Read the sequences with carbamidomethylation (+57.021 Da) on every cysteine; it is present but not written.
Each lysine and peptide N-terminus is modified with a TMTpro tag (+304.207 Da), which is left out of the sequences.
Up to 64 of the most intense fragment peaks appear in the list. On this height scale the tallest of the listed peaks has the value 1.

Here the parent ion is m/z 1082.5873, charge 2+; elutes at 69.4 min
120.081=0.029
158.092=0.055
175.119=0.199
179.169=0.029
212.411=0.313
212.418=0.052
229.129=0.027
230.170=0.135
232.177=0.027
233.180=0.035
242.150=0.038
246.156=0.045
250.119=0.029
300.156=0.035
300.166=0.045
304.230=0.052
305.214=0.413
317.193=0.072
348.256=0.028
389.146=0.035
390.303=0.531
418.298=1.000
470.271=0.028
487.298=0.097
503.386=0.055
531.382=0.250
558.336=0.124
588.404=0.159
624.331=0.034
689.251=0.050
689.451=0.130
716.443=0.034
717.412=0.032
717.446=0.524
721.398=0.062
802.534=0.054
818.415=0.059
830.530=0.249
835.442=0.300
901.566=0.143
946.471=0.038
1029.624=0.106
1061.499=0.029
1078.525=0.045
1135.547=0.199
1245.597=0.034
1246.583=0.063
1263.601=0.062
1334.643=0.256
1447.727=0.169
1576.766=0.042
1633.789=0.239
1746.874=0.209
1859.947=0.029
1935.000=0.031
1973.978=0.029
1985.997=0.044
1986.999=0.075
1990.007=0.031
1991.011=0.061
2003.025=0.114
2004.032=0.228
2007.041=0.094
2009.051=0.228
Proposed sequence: LLGEIAQGNENYAGIAAR [99%]
Modifications: only the fixed ones
Formula: C88[13C]7H155N25[15N]2O30
Calculated mass: 2163.1609 Da
Precursor mass error: -0.4 ppm
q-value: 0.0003
Precursor neutral mass: 2163.160 Da
Stretches of unproven order: N9-E10, G14-I15
Peak labels: 418.298 b1; 390.303 a1; 717.446 b4; 305.214 intact tag; 835.442 y8; 1334.643 y13; 531.382 b2; 830.530 b5; 1633.789 y16; 1746.874 y17; 1135.547 y11; 175.119 y1; 1447.727 y14; 588.404 b3; 901.566 b6; 689.451 a4; 558.336 y6; 1029.624 b7; 487.298 y5; 317.193 y3; 1246.583 y12-NH3; 721.398 y7; 1263.601 y12; 818.415 y8-NH3; 503.386 a2; 158.092 y1-NH3; 802.534 a5; 1078.525 y10; 300.166 y3-NH3; 246.156 y2; 1576.766 y15; 946.471 y9-H2O; 242.150 int(AGI); 300.156 int(LGE); 1245.597 y12-H2O; 1061.499 y10-NH3; 470.271 y5-NH3; 229.129 y2-NH3

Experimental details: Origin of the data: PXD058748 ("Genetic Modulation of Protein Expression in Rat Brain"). The sample comes from Rattus norvegicus. Conditions of this sample: material: whole brain. The protease used was trypsin. Precursors were fragmented using HCD; instrument: Orbitrap Fusion.